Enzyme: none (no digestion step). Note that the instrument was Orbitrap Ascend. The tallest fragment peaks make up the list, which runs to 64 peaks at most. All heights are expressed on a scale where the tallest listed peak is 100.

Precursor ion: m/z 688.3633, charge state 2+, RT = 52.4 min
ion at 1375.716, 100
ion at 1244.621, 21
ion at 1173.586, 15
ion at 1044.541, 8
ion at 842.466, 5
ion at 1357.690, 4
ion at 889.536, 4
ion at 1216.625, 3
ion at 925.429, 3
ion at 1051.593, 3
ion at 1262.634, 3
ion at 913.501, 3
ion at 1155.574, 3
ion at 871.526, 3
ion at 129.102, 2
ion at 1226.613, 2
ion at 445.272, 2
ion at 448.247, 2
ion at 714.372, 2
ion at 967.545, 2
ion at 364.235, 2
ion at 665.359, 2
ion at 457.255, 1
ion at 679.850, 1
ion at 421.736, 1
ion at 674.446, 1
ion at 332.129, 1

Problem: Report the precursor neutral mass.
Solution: A neutral mass of 1374.712 Da follows from (m/z − 1.00728) × 2.

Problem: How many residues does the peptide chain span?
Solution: 11 residues in total.

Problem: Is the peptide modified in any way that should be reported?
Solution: No.

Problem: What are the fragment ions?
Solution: 1375.716 precursor, 1244.621 b10, 1173.586 b9, 1044.541 b8, 842.466 b6, 1216.625 a10, 913.501 b7, 1155.574 b9-H2O, 1226.613 b10-H2O, 448.247 b7-H2O²⁺, 714.372 b5, 457.255 b7²⁺, 679.850 precursor-NH3²⁺, 421.736 b6²⁺, 332.129 int(AME)

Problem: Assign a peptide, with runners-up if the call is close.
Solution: REKNWKAMEAL
Conf.: 99%

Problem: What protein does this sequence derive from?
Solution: Ribosome-binding protein 1 (RRBP1, Q9P2E9), residues 1021 to 1031.

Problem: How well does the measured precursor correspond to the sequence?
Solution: m/z calculated: 688.3612. Resulting error: +3.1 ppm.

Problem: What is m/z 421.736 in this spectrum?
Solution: Identity of m/z 421.736: b6²⁺ - the first 6 residues (REKNWK), charge 2+.